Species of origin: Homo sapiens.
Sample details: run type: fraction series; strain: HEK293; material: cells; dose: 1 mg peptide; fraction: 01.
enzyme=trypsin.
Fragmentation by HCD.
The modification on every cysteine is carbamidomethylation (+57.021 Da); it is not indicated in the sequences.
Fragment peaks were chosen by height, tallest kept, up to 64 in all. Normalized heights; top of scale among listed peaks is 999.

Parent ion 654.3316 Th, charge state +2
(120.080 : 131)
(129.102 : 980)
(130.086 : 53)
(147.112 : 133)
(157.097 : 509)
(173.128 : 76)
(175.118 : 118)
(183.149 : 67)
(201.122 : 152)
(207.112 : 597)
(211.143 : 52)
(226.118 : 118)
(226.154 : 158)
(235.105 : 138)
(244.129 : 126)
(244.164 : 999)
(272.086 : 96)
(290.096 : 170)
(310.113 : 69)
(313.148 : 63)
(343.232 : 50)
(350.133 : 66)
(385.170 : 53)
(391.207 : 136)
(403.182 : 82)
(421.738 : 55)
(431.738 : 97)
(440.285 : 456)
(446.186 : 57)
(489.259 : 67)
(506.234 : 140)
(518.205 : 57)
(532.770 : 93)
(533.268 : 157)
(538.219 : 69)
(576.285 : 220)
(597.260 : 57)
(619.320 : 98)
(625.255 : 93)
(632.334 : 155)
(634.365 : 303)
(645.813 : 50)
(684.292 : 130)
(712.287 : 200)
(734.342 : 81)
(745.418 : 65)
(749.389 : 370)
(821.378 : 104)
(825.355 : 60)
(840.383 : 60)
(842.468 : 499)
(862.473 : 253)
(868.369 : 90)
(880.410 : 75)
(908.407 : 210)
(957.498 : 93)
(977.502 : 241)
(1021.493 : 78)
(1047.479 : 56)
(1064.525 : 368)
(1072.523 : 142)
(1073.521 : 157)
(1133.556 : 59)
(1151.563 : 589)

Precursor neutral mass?
(m/z − 1.00728) × 2 = 1306.649 Da.

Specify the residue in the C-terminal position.
It is lysine (K).

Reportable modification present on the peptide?
Yes, it is modified: carbamylation on the N-terminus.

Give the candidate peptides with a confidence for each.
  (carb)-ISSDLDGHPVPK - 0.99

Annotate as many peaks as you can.
  129.102 a1
  130.086 y1-NH3
  147.112 y1
  157.097 b1
  226.118 b2-H2O
  226.154 y2-H2O
  244.129 b2
  244.164 y2
  272.086 int. SSD-H2O
  290.096 int. SSD
  310.113 int. DGH
  313.148 b3-H2O
  343.232 y3
  391.207 int. GHPV
  403.182 int. SSDL
  431.738 y8 2+
  440.285 y4
  446.186 b4
  489.259 y9 2+
  532.770 y10 2+
  576.285 y11 2+
  634.365 y6
  645.813 p-NH3 2+
  749.389 y7
  840.383 a8
  862.473 y8
  868.369 b8
  977.502 y9
  1064.525 y10
  1133.556 y11-H2O
  1151.563 y11